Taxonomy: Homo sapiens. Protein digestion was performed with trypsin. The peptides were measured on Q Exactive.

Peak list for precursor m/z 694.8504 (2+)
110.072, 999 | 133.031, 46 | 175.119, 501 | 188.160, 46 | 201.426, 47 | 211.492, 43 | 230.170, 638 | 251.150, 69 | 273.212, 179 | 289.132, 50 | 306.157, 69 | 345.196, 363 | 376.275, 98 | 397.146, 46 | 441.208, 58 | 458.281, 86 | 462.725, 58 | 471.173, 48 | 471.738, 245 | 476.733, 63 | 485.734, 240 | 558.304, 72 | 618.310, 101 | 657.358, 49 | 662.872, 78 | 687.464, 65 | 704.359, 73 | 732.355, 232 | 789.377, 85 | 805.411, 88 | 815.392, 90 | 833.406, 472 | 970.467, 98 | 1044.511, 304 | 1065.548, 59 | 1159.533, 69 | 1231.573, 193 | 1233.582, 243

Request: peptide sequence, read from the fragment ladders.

The precursor has m/z 694.8504 and charge 2+, which gives a neutral mass of 1387.686 Da.

y fragments, read from the C-terminus, starting with one water and one proton (19.018):
y1 175.119: +156.101 = R
y2 306.157: +131.038 = M
y? 657.358: +351.201 = a gap, not read here
y? 1044.511: +387.153 = a gap, not read here
The gap from the last y ion to the whole peptide (MH+) is 344.18, which corresponds to D with the terminal +229.16

b-ion series, N-terminus onward, starting at 1.007 (a proton):
b1 345.196: +344.189 = D with the terminal +229.16
b2 458.281: +113.085 = L/I
b3 618.310: +160.029 = C(+57.02)
b4 732.355: +114.045 = N
b5 833.406: +101.051 = T
b6 970.467: +137.061 = H
Gap between the last b ion and the whole peptide (MH+, less water): 400.22 = a gap, not read here

The complement of y 306.157 lies 113.08 from b 970.467: L/I

Matched peptide: [TMT6plex]-DLC[Carbamidomethyl]NTHLMR. Calculated mass: 1387.690 Da. The steps do not tell L from I, so the letters chosen there are not shown by the ladders.

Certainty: confident, 99%
Assigned peaks: 110.072 = H immonium | 175.119 = y1 | 230.170 = intact tag | 251.150 = int(HL) | 289.132 = y2-NH3 | 306.157 = y2 | 345.196 = b1 | 458.281 = b2 | 476.733 = b6-H2O(2+) | 485.734 = b6(2+) | 618.310 = b3 | 657.358 = y5 | 704.359 = a4 | 732.355 = b4 | 805.411 = a5 | 815.392 = b5-H2O | 833.406 = b5 | 970.467 = b6 | 1044.511 = y8 | 1065.548 = b7-H2O